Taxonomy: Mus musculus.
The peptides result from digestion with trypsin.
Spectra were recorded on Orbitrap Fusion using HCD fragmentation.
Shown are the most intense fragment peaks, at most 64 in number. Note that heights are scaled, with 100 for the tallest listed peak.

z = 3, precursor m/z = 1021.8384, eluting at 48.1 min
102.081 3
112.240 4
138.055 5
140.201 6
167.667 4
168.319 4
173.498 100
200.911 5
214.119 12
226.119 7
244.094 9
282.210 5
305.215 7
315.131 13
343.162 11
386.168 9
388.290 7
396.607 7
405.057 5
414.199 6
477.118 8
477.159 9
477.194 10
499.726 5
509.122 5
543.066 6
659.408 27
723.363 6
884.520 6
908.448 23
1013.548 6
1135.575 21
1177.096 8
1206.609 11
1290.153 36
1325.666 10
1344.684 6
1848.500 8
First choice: VNEAAPEK[TMTpro]PQEDSGTAGGISSTSASVNR
Certainty: 90%
Next best: none in contention
Modifications: a TMTpro tag on K8 | Monoisotopic mass: 3062.5077 Da | Precursor error: -4.7 ppm | Bond coverage: 8 of 27 | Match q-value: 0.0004 | Protein: E3 ubiquitin-protein ligase UBR4 (Ubr4, A2AN08) | Protein positions: 3764-3791 | Precursor neutral mass: 3062.493 Da | Order not shown by the fragments: V1-N2, P6-E7, K8-T15, G17-I19, S20-R28
Peak annotations:
- 214.12: b2
- 305.22: whole tag
- 315.13: int. NEA
- 343.16: b3
- 386.17: int. NEAA
- 414.20: b4
- 659.41: int. PEK[TMTpro]
- 884.52: int. PEK[TMTpro]PQ
- 908.45: y9
- 1135.58: y12
- 1177.10: y21^2
- 1206.61: y13
- 1290.15: y23^2
- 1325.67: y24^2